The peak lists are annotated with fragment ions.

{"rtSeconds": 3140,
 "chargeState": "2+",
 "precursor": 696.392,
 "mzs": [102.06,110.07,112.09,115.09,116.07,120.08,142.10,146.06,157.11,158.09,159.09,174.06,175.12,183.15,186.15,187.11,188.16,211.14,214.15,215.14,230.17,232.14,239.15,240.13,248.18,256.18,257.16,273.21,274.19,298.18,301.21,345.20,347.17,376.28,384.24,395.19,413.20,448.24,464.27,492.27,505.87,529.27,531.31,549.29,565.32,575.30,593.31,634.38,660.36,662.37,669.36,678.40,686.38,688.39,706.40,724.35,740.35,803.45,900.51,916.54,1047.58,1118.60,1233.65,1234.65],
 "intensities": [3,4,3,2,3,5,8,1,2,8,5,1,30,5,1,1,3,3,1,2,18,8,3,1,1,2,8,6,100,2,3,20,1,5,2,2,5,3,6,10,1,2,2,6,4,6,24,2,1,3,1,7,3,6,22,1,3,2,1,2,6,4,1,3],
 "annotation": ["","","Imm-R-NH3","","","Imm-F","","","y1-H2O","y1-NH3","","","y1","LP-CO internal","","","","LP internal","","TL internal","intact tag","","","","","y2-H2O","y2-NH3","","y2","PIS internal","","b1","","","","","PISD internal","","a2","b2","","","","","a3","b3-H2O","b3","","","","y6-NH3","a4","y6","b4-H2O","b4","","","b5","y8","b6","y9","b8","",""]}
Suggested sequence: (+229.16)-DFTLPISDVR, 99%
Modifications: a TMT 6/10/11-plex tag on the N-terminus | Calculated monoisotopic mass: 1390.7659 Da | Share of listed intensity explained: 77% | Bond coverage: 8 of 9 | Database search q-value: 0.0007

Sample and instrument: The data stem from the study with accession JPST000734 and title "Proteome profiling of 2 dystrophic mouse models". The sample originates from Mus musculus. Sample conditions: strain: C57BL/6 background; material: tibialis anterior muscle; health: mixed: healthy and Duchenne muscular dystrophy models; time: 80 weeks of age; multiplexed genotypes: wild type, mdx, mdx52 (3 mice each); fraction: IEF fraction 20. Enzyme: trypsin. Peptides were fragmented with HCD and the spectra were recorded on Q Exactive.